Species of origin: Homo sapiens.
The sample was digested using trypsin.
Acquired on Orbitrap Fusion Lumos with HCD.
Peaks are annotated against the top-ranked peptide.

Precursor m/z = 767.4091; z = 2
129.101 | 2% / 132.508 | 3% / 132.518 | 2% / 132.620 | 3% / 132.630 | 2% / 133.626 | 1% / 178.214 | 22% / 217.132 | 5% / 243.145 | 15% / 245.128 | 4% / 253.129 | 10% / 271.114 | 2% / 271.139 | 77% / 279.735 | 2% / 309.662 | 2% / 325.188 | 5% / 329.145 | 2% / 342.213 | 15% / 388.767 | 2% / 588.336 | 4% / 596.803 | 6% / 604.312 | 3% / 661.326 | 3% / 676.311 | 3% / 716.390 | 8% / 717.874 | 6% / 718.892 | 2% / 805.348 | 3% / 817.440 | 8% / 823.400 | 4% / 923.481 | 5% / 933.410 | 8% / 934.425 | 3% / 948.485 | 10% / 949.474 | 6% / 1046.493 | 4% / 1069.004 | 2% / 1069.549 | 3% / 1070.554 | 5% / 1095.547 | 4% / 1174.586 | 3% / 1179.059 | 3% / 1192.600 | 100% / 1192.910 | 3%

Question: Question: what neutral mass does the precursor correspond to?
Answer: Computed: 1532.804 Da. Method: (m/z − 1.00728) × 2.

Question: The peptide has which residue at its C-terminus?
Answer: K (lysine).

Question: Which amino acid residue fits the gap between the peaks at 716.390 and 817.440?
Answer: The interval measures 101.050 and matches threonine (T), residue mass 101.048.

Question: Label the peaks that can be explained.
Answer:
y5: 588.34
y7: 716.39
y8: 817.44
y9: 948.49
y10: 1095.55
y11: 1192.60
y11²⁺: 596.80
y12²⁺: 717.87
b2: 342.21
y1-H2O: 129.10
y11-H2O: 1174.59
b2-NH3: 325.19
PF-CO internal: 217.13
PF internal: 245.13
AEQ internal: 329.15

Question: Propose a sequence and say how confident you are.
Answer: VK(+114.04)PFMTGAAEQIK (99%)

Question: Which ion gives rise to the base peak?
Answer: The ion y11 gives the peak at m/z 1192.600; it corresponds to the last 11 residues (PFMTGAAEQIK), charge 1+.

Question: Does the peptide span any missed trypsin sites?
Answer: No, none.

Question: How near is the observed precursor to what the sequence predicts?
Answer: Error +1.0 ppm vs. calculated m/z 767.4083.